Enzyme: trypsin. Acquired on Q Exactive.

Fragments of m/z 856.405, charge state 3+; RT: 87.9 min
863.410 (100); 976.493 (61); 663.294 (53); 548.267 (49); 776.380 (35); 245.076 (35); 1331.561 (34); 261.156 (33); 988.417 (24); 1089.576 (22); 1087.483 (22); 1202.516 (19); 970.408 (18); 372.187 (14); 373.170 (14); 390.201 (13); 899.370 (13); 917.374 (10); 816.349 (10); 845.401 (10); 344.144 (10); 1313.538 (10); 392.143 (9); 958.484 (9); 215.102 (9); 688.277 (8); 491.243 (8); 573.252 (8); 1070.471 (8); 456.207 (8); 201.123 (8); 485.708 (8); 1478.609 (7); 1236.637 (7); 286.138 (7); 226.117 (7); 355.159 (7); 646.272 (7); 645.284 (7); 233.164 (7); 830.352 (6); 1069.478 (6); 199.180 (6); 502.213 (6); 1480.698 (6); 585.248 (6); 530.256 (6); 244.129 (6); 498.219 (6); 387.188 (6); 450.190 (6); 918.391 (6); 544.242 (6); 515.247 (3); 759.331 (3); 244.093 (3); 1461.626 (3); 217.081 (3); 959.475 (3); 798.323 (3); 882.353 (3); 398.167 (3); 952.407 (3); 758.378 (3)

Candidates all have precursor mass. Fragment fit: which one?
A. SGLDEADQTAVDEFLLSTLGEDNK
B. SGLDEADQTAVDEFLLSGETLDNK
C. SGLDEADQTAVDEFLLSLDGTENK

The answer is SGLDEADQTAVDEFLLSLDGTENK, option C. Series b and y, matched ions: 18 for A, 18 for B and 22 for C.

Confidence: 99%
Annotated peaks:
- y2, 261.156
- y3, 390.201
- y4, 491.243
- y5, 548.267
- y6, 663.294
- y7, 776.380
- y8, 863.410
- y9, 976.493
- y10, 1089.576
- y11, 1236.637
- y13, 1480.698
- b4, 373.170
- b5, 502.213
- b6, 573.252
- b7, 688.277
- b8, 816.349
- b9, 917.374
- b10, 988.417
- b11, 1087.483
- b12, 1202.516
- b13, 1331.561
- b14, 1478.609
- y2-NH3, 244.129
- y3-H2O, 372.187
- y5-H2O, 530.256
- y6-H2O, 645.284
- y6-NH3, 646.272
- y7-H2O, 758.378
- y8-H2O, 845.401
- y9-H2O, 958.484
- y9-NH3, 959.475
- b4-H2O, 355.159
- b8-H2O, 798.323
- b9-H2O, 899.370
- b10-H2O, 970.408
- b11-H2O, 1069.478
- b11-NH3, 1070.471
- b13-H2O, 1313.538
- b14-NH3, 1461.626
- int. LS, 201.123
- int. VD, 215.102
- int. DE-CO, 217.081
- int. DQ, 244.093
- int. DE, 245.076
- int. GLD, 286.138
- int. VDE, 344.144
- int. TAVD, 387.188
- int. DEF, 392.143